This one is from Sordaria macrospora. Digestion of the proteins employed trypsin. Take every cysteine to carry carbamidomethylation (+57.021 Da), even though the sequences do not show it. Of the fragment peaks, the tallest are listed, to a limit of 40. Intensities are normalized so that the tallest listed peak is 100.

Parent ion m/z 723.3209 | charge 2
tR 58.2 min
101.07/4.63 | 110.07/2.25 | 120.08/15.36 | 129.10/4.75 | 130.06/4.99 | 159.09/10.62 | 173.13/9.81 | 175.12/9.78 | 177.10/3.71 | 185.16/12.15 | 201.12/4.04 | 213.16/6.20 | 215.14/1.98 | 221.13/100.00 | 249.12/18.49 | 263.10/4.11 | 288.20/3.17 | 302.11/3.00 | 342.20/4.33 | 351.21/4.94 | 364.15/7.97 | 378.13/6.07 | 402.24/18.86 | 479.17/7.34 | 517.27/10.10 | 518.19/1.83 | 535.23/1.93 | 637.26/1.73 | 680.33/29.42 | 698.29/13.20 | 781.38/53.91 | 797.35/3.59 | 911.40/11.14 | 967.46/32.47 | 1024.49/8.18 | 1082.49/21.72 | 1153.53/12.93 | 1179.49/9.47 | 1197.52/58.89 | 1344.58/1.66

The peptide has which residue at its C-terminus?
Arginine, written R.

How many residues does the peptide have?
The peptide has 11 residues.

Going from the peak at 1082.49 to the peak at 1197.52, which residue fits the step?
The peaks are 115.03 apart, matching aspartate (D) with residue mass 115.03.

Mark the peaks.
y1 (175.12), y2 (288.20), y3 (402.24), y4 (517.27), y5 (680.33), y6 (781.38), y7 (967.46), y8 (1082.49), y9 (1197.52), y10 (1344.58), b2 (249.12), b3 (364.15), b4 (479.17), y9-H2O (1179.49), a2 (221.13), FD internal (263.10), DW internal (302.11), FDD internal (378.13), Imm-F (120.08), Imm-W (159.09)

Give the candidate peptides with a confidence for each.
TFDDWTYDNLR
Reliability: 99%

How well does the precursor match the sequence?
Calculation gives m/z 723.3202, hence an error of +0.9 ppm.

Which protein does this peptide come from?
MSC1 protein (SMACR_07332, A0A8S8ZCX6), residues 379 to 389.

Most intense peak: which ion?
m/z 221.13 = a2; the first 2 residues (TF), charge 1+, minus CO.